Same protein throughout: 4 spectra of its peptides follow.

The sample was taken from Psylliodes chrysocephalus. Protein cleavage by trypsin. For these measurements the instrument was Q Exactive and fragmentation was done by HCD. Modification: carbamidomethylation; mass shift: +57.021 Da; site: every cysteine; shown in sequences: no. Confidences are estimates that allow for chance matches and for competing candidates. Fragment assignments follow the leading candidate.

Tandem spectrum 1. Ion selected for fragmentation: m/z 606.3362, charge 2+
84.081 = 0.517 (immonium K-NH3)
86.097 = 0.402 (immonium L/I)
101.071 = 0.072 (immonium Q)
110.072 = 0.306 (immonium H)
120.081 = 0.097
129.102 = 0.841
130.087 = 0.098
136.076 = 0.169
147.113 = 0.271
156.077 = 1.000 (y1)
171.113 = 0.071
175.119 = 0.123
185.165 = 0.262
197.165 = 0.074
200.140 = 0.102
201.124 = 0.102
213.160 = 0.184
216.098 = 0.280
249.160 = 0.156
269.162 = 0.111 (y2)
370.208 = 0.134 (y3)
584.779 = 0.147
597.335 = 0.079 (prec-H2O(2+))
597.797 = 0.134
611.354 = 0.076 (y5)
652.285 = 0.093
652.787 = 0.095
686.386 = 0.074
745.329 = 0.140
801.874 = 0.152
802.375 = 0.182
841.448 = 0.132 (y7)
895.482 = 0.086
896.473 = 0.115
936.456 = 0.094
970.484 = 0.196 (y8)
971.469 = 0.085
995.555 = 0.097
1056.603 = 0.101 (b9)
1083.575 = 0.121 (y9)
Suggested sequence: KLETELQTLH
P(correct): 99%

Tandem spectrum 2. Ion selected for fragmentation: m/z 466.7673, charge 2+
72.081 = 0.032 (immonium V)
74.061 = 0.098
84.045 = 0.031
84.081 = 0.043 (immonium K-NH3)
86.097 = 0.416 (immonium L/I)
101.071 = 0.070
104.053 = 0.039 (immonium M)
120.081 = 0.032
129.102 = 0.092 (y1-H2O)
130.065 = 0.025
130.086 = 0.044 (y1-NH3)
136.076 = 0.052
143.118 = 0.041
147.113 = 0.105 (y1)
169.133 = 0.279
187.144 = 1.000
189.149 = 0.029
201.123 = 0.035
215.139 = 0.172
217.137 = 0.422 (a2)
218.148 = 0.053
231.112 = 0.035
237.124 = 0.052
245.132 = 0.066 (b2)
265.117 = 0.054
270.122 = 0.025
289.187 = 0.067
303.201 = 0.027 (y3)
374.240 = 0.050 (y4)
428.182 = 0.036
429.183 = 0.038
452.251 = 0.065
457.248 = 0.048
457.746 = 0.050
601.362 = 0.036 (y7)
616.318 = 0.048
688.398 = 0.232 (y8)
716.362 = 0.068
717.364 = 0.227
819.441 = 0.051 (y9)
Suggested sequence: IMSGAVAGVK
P(correct): 99%

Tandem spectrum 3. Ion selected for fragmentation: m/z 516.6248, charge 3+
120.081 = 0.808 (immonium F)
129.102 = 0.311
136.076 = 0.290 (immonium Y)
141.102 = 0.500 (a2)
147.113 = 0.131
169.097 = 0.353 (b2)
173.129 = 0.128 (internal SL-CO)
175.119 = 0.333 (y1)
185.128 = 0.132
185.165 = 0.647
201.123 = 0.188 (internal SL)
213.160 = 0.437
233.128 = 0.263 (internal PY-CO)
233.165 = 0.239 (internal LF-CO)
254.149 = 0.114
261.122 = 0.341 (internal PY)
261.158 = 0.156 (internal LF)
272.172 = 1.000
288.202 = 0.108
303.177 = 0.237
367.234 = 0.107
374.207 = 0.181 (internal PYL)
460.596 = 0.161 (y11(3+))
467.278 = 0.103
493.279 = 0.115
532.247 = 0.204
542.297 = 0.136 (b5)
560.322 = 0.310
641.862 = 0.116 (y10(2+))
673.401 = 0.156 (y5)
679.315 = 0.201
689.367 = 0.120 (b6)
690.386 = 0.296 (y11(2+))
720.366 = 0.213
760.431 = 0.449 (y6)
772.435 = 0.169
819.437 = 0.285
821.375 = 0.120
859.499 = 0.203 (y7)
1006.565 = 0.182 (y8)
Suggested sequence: PAPYLFVSLEQKR
P(correct): 99%

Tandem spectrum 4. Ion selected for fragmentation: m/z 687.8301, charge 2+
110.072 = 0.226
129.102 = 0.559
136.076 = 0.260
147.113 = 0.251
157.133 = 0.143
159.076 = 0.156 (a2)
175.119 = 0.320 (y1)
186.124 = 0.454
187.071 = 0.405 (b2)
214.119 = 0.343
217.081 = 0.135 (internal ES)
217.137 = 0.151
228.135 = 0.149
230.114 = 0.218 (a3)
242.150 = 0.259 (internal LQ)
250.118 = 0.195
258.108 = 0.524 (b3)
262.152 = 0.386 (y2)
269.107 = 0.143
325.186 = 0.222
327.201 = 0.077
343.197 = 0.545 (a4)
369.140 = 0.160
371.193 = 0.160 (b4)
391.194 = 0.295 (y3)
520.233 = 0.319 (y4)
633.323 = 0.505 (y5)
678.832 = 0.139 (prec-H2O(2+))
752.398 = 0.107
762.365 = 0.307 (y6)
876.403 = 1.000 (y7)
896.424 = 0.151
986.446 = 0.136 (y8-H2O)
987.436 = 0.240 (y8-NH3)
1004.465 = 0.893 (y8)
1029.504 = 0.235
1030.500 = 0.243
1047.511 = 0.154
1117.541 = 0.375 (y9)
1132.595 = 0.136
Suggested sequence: AN(deam)ALQNELEESR
P(correct): 98%

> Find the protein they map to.
Myosin heavy chain, muscle (PSYICH_LOCUS1747, A0A9P0CBR1).